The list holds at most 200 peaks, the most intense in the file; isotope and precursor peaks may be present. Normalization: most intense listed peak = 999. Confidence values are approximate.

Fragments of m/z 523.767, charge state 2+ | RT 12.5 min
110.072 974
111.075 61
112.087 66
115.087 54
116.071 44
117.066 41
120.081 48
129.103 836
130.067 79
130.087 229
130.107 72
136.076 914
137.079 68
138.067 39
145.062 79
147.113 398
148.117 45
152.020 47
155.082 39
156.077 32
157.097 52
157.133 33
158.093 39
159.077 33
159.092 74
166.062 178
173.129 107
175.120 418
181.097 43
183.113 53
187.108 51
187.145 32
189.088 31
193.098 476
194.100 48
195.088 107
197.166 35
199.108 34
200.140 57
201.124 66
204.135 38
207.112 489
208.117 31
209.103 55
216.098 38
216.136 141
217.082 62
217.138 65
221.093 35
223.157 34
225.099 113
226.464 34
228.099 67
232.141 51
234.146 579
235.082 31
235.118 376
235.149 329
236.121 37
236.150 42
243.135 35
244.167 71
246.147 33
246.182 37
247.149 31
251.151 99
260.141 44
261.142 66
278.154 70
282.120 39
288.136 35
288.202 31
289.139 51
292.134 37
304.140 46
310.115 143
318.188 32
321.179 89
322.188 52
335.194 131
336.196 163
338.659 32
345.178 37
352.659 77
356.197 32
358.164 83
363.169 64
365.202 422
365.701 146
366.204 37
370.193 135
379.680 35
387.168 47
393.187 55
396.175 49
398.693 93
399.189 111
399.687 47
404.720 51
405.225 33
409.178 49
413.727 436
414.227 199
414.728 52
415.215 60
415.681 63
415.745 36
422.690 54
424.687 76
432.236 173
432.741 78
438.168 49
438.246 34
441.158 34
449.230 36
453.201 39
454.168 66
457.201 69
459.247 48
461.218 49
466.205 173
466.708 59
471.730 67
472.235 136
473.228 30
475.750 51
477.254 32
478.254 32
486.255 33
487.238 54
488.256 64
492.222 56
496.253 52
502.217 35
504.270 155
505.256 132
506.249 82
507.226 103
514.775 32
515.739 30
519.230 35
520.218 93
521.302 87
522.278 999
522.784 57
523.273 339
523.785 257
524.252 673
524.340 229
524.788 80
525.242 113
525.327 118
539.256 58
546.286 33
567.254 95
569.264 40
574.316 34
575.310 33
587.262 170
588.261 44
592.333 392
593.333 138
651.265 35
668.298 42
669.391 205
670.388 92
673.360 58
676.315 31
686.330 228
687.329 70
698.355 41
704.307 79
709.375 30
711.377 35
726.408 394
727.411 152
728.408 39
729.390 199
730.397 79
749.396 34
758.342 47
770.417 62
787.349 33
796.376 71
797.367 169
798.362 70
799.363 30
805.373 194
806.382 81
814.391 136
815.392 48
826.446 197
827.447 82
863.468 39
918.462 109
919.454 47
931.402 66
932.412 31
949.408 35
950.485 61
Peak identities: y1 at 147.113, y2 at 234.146, y3 at 321.179, y6 at 592.333, y7 at 729.390, y7++ at 365.202, y8 at 826.446, y8++ at 413.727, b2 at 221.093, y1-H2O at 129.103, y1-NH3 at 130.087, y2-H2O at 216.136, y5-NH3 at 504.270, y6-NH3 at 575.310, y7-H2O at 711.377, y7-H2O++ at 356.197, y8-H2O++ at 404.720, y9-H2O++ at 486.255, a2 at 193.098, internal PHAS at 393.187, immonium H at 110.072, immonium Y at 136.076, immonium H iso1 at 111.075, y1-H2O iso1 at 130.107, immonium Y iso1 at 137.079, y1 iso1 at 148.117, a2 iso1 at 194.100, y7++ iso1 at 365.701, y7++ iso2 at 366.204, y8-H2O++ iso1 at 405.225, y8++ iso1 at 414.227, y8++ iso2 at 414.728, y6 iso1 at 593.333, y7 iso1 at 730.397, y8 iso1 at 827.447
Sequences that fit:
* GYPHASISSK (prob. 99%)
Mods: none | Elemental formula: C46H71N13O15 | Calculated mass: 1045.5193 Da | Explained intensity: 35% | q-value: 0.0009 | Precursor neutral mass: 1045.519 Da | Residues whose order the peaks leave open: G1-Y2, A5-I7

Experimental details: Protease used: trypsin. The fragmentation method was HCD.